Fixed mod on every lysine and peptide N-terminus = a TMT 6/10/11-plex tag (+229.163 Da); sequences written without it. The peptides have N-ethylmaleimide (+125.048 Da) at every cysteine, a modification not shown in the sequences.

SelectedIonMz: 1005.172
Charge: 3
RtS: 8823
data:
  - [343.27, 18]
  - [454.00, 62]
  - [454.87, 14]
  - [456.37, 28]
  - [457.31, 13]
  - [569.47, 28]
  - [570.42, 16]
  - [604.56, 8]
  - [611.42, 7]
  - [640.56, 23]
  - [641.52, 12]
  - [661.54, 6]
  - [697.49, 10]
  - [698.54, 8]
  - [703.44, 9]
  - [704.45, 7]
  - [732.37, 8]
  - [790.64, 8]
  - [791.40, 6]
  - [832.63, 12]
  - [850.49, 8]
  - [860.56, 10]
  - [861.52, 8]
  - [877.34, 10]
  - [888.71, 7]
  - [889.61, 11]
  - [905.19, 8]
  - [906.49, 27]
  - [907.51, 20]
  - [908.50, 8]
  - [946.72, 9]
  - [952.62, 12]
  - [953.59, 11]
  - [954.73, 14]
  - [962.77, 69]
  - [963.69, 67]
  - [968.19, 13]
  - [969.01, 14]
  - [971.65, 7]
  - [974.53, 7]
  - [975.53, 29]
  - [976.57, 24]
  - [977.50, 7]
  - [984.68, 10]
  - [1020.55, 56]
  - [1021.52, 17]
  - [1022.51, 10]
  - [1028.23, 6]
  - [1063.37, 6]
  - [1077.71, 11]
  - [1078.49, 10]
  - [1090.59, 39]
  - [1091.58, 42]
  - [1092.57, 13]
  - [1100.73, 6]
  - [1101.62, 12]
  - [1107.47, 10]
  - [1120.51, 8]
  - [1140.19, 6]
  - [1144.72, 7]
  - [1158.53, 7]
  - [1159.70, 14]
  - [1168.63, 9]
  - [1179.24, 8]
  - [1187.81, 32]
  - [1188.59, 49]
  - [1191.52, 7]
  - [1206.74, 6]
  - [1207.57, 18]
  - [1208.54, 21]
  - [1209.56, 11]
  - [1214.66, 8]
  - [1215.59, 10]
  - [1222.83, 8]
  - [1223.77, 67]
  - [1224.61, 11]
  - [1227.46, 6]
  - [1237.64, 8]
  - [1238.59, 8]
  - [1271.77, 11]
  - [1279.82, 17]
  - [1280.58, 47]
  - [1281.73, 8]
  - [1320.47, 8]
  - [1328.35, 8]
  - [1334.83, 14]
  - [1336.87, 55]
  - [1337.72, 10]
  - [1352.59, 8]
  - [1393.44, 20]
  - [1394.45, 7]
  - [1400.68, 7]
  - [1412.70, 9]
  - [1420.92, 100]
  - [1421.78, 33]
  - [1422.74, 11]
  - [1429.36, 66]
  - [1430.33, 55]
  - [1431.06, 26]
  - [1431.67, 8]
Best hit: LLLAGYDDFNCNIWDAMKGDR (firm, 99%)
Molecular formula: C129[13C]8H207N31[15N]2O39S2 | Explained intensity: 28% | Bonds covered: 13 of 20 | Protein: Guanine nucleotide-binding protein G(I)/G(S)/G(T) subunit beta-2 (Gnb2, P62880) | Residues: 284-304 | Protein's organism: Mus musculus | Neutral mass: 3012.494 Da
Peak assignments: b1 (343.27), y6²⁺ (454.00), b2 (456.37), b3 (569.47), y8²⁺ (604.56), b4 (640.56), b4 isotope (641.52), b5 (697.49), b11²⁺ (790.64), b6 (860.56), y6 (906.49), y6 isotope (907.51), y13²⁺ (962.77), b7 (975.53), y7 (1021.52), y7 isotope (1022.51), y15²⁺ (1077.71), b8 (1090.59), y17²⁺ (1187.81), y8 (1207.57), b9 (1237.64), b9 isotope (1238.59), y19²⁺ (1279.82)

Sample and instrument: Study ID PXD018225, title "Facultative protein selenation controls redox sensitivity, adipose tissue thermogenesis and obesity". The sample comes from Mus musculus. enzyme=trypsin. Peptides were fragmented with CID and the spectra were recorded on LTQ Orbitrap Velos. Fragment m/z values are accurate only to about 0.5.